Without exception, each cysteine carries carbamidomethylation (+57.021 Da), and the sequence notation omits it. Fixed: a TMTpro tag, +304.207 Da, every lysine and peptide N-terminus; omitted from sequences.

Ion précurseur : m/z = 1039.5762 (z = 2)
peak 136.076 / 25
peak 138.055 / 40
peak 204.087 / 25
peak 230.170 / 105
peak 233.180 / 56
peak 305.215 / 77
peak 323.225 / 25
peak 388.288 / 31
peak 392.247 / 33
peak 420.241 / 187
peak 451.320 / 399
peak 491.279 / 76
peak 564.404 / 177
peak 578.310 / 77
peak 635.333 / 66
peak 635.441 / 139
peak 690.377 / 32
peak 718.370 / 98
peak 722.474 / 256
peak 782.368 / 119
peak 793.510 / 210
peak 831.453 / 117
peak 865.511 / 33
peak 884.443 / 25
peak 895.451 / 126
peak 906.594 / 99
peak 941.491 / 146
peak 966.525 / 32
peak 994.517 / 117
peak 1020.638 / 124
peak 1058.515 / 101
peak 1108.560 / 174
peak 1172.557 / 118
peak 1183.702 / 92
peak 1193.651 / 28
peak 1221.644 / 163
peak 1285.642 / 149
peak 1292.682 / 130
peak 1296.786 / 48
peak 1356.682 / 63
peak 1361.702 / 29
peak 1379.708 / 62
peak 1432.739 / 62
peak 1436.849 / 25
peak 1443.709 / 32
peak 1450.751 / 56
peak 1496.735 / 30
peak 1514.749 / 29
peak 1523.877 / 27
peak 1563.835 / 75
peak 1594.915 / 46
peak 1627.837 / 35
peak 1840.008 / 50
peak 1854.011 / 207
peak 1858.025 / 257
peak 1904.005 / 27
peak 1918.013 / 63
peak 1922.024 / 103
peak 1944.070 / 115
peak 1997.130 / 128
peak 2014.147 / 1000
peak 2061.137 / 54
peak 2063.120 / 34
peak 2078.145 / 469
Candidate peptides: {"DASGM(+15.99)LYNLASAIK": "99%"}
Chemical formula: C79[13C]14H154N18[15N]4O28S
Calculated monoisotopic mass: 2077.1375 Da
Matched intensity: 62%
Bond coverage: 13 of 13
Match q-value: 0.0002
Residues whose order the peaks leave open: none
Matched peaks: immonium Y at 136.076; whole tag at 305.215; a1 at 392.247; b1 at 420.241; y1 at 451.320; b2 at 491.279; y2 at 564.404; b3 at 578.310; b4 at 635.333; y3 at 635.441; b5-CH4SO at 718.370; y4 at 722.474; b5 at 782.368; y5 at 793.510; b6-CH4SO at 831.453; b6 at 895.451; y6 at 906.594; b7-CH4SO at 994.517; y7 at 1020.638; b7 at 1058.515; b8-CH4SO at 1108.560; b8 at 1172.557; y8 at 1183.702; b9-CH4SO at 1221.644; b9 at 1285.642; b10-CH4SO at 1292.682; y9 at 1296.786; b10 at 1356.682; b11-CH4SO at 1379.708; y11-CH4SO at 1436.849; b11 at 1443.709; b12-CH4SO at 1450.751; b12-H2O at 1496.735; b12 at 1514.749; y12-CH4SO at 1523.877; b13-CH4SO at 1563.835; y13-CH4SO at 1594.915; b13 at 1627.837; parent at 2078.145

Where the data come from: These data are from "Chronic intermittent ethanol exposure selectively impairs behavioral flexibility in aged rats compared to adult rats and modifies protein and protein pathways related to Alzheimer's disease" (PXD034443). Sample source (organism): Rattus norvegicus. Experimental condition: material: hippocampus; time: aged (70 weeks old at start); tmt mix: ethanol gavage and water gavage rats; fraction: 10. Digestion of the proteins employed trypsin. Mass spectrometer used: Q Exactive HF.